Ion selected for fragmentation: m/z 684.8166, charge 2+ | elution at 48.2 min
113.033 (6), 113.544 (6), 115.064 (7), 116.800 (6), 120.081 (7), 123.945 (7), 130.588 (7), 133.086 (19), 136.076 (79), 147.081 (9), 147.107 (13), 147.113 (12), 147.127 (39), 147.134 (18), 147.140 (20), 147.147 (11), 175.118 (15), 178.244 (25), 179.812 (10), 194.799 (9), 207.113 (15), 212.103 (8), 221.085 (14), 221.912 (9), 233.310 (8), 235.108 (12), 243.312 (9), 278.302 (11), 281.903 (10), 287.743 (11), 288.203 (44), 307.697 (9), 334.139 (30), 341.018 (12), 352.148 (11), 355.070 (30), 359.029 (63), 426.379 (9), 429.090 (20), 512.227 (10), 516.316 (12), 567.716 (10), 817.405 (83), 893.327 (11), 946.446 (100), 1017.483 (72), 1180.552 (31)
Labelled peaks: y1 = 175.118, y2 = 288.203, y4 = 516.316, y7 = 817.405, y8 = 946.446, y9 = 1017.483, y10 = 1180.552, b3 = 352.148, b3-H2O = 334.139, internal YA-CO = 207.113, internal YA = 235.108, immonium Y = 136.076
Ranked matches:
#1 TSYAEGEDLDLR | firm
Modified residues: none | Calculated mass: 1367.6205 Da | Matched intensity: 51% | Neutral mass: 1367.619 Da

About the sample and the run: Origin (species): Streptococcus pneumoniae. Surface proteomics of 11 genetically diverse clinical Streptococcus pneumoniae strains, selected by pan-genome analysis, to find species-specific protein and peptide biomarkers for diagnostics and treatment targets. Each strain was surface-shaved with trypsin in three biological replicates and analysed by label-free LC-MS/MS. Conditions of this sample: strain: CCUG 17113; material: intact cells (surface-shaved peptides); medium: Columbia agar with 5% horse blood; time: 18 h (stationary phase); extract: trypsin surface shaving; method: Orbitrap Fusion Lumos, DDA. The sample was digested using trypsin.